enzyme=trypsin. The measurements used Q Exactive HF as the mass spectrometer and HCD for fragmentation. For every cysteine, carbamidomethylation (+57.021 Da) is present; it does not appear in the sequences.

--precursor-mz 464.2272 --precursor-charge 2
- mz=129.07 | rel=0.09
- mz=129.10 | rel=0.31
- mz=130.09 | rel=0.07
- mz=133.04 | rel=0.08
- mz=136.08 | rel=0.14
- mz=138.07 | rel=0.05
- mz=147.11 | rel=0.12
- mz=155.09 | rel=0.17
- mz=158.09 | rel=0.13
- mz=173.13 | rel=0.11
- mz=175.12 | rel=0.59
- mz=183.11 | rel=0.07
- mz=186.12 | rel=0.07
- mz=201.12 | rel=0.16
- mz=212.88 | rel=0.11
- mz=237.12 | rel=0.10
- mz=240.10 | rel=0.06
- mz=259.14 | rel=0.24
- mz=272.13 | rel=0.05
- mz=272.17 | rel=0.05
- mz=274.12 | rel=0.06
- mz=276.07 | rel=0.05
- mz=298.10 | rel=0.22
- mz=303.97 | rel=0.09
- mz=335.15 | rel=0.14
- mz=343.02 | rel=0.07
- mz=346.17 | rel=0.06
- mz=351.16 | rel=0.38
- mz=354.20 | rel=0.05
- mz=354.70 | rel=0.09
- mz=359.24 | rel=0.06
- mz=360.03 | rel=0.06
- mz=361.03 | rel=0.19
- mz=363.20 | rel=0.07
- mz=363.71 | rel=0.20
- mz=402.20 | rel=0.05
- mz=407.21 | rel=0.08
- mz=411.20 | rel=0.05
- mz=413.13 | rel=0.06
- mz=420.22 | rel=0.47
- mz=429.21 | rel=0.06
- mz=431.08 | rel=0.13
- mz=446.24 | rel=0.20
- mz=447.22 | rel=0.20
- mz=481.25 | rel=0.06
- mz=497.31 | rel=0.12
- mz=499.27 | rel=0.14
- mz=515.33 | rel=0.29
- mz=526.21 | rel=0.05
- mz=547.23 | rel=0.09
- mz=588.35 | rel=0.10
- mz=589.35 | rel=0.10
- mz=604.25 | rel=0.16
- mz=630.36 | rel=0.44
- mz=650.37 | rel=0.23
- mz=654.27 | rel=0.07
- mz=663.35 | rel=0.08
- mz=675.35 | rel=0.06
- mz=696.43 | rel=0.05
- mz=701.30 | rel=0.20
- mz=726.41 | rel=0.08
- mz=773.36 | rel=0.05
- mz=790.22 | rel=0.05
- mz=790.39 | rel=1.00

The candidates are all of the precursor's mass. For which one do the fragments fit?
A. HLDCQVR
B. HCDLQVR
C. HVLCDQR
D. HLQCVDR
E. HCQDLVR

B, that is, HCDLQVR. Ion types: b and y; matched: 4 for A, 8 for B, 2 for C, 2 for D and 5 for E.

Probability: 90%
Next best: HCDNLLR (5%)
Peak annotations, assuming the first:
- y(1), 175.12
- y(4), 515.33
- y(5), 630.36
- y(6), 790.39
- b(2), 298.10
- b(3), 413.13
- b(4), 526.21
- b(5), 654.27
- y(1)-NH3, 158.09
- y(6)-NH3, 773.36
- imm C(cam), 133.04